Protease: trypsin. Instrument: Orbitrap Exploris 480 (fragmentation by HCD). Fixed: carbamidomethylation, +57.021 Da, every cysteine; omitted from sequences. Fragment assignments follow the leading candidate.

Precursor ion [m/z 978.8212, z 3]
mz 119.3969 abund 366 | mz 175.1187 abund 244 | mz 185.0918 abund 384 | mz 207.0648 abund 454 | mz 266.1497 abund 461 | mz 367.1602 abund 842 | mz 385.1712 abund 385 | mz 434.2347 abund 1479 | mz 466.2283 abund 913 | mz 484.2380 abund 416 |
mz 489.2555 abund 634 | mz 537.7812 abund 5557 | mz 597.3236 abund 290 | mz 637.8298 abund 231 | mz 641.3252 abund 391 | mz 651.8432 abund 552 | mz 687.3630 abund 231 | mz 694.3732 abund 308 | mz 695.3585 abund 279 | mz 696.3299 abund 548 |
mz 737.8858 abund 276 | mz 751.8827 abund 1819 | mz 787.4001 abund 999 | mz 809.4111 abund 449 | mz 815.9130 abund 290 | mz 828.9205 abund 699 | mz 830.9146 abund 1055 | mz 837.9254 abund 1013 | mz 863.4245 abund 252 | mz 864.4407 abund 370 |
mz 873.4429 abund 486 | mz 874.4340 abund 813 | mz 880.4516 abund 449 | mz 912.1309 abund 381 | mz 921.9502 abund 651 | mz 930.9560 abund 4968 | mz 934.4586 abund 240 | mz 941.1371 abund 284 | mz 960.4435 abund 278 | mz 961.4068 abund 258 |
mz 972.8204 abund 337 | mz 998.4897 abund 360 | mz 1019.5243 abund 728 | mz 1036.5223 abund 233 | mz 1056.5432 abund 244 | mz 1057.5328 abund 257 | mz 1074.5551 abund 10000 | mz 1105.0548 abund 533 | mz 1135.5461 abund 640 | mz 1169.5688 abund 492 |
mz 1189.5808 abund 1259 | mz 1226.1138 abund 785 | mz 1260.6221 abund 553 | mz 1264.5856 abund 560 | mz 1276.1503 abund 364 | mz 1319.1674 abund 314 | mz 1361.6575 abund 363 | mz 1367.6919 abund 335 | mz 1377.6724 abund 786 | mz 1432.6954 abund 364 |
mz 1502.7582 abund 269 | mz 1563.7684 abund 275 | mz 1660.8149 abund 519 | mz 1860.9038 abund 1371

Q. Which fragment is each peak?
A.
ion	m/z
y1	175.12
int SP	185.09
int PPA	266.15
b4-H2O	367.16
b4	385.17
y4	434.23
b5-H2O	466.23
b5	484.24
y9^2	489.26
y10^2	537.78
b6	597.32
b12^2	637.83
int PPALFD	641.33
b13^2	694.37
y6	696.33
b14^2	751.88
b15^2	787.40
y7	809.41
b16-H2O^2	828.92
y16^2	830.91
b16^2	837.93
b8	863.42
b17-H2O^2	864.44
b17^2	873.44
y17^2	874.43
y8	880.45
y26^3	912.13
b18-H2O^2	921.95
b18^2	930.96
y27^3	941.14
parent-H2O^3	972.82
b9	1019.52
y20^2	1036.52
y10-H2O	1056.54
y10-NH3	1057.53
y10	1074.56
y21^2	1105.05
y22^2	1169.57
y11	1189.58
y23^2	1226.11
y12	1260.62
y25^2	1319.17
y13	1361.66
y26^2	1367.69
y14	1432.70
b14	1502.76
y16	1660.81
b18	1860.90

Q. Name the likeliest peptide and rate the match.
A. [Acetyl]-ASPSVLEHRPASLDATADPPALFDGTTR
How sure: 0.99